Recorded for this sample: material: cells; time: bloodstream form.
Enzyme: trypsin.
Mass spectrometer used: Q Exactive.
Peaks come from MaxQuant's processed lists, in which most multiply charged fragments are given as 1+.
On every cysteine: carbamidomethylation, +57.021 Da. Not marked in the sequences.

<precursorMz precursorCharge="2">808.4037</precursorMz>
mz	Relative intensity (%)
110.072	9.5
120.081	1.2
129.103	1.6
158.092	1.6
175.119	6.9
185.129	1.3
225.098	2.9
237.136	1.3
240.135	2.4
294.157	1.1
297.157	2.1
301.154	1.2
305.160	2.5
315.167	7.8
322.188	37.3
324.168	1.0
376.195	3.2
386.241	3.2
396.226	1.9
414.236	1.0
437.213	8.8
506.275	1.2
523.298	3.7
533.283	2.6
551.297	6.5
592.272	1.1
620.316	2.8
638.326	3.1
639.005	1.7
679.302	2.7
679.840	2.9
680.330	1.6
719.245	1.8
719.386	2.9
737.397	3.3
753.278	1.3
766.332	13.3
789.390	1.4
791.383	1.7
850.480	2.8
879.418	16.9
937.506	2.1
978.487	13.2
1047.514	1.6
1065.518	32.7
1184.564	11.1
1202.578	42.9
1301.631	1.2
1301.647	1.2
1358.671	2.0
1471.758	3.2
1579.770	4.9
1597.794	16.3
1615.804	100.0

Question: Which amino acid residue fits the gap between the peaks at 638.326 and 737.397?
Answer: The gap equals 99.071 and corresponds to valine (V), which has a residue mass of 99.068.

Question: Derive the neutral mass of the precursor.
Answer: Take the m/z, subtract 1.00728, multiply what remains by 2, and you get 1614.793 Da.

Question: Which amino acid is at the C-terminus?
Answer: Arginine, i.e. R.

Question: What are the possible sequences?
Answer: GSIGVHSVISSSESNR
Estimated confidence: 0.99

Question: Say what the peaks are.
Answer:
1615.804  precursor+
1202.578  y11+
1065.518  y10+
879.418  y8+
766.332  y7+
978.487  y9+
1184.564  y11-H2O+
110.072  H immonium
315.167  b4+
175.119  y1+
551.297  b6+
523.298  a6+
737.397  b8+
1471.758  y14+
386.241  a5+
376.195  y3+
638.326  b7+
719.386  b8-H2O+
679.840  y13++
225.098  internal HS
620.316  b7-H2O+
850.480  b9+
679.302  y6+
533.283  b6-H2O+
240.135  b3-H2O+
937.506  b10+
297.157  b4-H2O+
1358.671  y13+
396.226  b5-H2O+
158.092  y1-NH3+
1047.514  y10-H2O+
237.136  internal VH
1301.647  y12+
294.157  internal GVH
592.272  y5+
324.168  internal VHS
414.236  b5+

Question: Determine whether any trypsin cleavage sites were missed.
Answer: None present.

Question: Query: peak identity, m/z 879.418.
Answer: m/z 879.418, ion y8+, the last 8 residues (ISSSESNR), charge 1+.

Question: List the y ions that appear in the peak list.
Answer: y1, y3, y5, y6, y7, y8, y9, y10, y11, y12, y13 and y14.

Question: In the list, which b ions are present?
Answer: b4, b5, b6, b7, b8, b9 and b10.